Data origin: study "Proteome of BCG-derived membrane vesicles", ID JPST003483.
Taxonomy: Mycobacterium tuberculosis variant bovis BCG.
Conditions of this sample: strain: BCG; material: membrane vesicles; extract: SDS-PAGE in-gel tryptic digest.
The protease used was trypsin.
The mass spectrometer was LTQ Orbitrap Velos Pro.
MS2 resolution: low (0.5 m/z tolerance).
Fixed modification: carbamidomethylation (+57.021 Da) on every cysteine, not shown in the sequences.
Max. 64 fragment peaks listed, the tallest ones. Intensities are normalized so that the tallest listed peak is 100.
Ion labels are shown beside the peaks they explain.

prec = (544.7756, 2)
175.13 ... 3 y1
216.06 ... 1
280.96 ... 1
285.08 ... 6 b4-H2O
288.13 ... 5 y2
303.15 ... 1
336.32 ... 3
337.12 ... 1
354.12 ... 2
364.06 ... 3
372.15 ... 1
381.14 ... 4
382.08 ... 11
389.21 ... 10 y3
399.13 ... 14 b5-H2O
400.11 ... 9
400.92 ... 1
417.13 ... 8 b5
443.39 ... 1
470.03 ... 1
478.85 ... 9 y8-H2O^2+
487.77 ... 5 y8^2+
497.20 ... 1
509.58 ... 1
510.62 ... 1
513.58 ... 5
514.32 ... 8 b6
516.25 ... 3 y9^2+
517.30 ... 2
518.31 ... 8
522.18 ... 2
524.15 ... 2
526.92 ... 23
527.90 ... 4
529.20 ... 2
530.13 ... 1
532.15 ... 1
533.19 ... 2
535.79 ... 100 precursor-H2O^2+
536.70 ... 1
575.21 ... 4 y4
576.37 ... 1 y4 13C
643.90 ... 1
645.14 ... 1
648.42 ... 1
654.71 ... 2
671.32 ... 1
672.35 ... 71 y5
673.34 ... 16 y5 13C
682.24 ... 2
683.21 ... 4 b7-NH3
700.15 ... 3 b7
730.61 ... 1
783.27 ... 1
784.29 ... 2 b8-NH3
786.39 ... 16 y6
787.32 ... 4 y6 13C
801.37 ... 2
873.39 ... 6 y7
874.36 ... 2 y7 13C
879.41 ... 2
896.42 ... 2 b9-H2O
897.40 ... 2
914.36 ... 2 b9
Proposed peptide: GGTSNPWTLR
Confidence: 0.99
PTMs: none
Error: -4.0 ppm
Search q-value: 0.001
Protein match: Probable biotin-dependent acyl-coenzyme A carboxylase beta2 subunit (accD2, O86318)
Position in protein: 110-119
Organism: Mycobacterium tuberculosis
Measured neutral mass: 1087.537 Da